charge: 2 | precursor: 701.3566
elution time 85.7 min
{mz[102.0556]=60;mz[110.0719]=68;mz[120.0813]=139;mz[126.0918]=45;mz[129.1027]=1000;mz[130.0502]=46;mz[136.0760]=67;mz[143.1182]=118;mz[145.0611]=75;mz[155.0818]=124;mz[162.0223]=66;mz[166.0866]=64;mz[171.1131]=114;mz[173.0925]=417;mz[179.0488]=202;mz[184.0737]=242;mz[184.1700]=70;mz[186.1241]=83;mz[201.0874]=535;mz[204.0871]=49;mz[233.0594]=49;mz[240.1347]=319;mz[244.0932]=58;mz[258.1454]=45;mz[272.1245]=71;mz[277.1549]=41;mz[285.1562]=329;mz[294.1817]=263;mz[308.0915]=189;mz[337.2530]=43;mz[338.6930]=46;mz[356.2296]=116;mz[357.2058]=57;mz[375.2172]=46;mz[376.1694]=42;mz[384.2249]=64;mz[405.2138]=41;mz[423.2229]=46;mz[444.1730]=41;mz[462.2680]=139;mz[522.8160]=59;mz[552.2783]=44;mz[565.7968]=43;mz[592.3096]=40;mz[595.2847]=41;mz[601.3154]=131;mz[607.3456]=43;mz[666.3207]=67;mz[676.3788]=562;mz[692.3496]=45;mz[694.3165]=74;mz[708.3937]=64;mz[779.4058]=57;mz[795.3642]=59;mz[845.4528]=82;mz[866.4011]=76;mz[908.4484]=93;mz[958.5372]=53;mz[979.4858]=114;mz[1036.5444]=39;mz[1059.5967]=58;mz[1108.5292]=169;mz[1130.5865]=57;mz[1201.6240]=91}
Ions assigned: b2+ (201.0874) | a2+ (173.0925) | y2+ (294.1817) | b11+ (1108.5292) | imm. F (120.0813) | y11++ (601.3154) | b10+ (979.4858) | y11+ (1201.6240) | y7+ (845.4528) | b9+ (866.4011) | b7+ (694.3165) | b3+ (272.1245) | imm. H (110.0719) | a7+ (666.3207) | y1+ (166.0866) | y6+ (708.3937) | imm. E (102.0556) | b8+ (795.3642) | internal-AGD (244.0932) | y10+ (1130.5865) | y8+ (958.5372) | y3+ (423.2229) | precursor-H2O++ (692.3496) | y10++ (565.7968) | y5+ (607.3456) | b5+ (444.1730) | y3-H2O+ (405.2138) | y2-NH3+ (277.1549) | y11-H2O++ (592.3096)
Peptide call: AEAGDLHTALEKF, almost certain, 99%
Elemental formula: C62H96N16O21 | Theoretical neutral mass: 1400.6936 Da | Bond coverage: 10 of 12 | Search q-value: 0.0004 | Measured neutral mass: 1400.699 Da | Residues the ladder does not order: A1-E2, G4-D5

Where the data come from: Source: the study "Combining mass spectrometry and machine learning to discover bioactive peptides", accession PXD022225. The sample was obtained from Mus musculus. No protease was added before measurement. Fragmentation was done with HCD.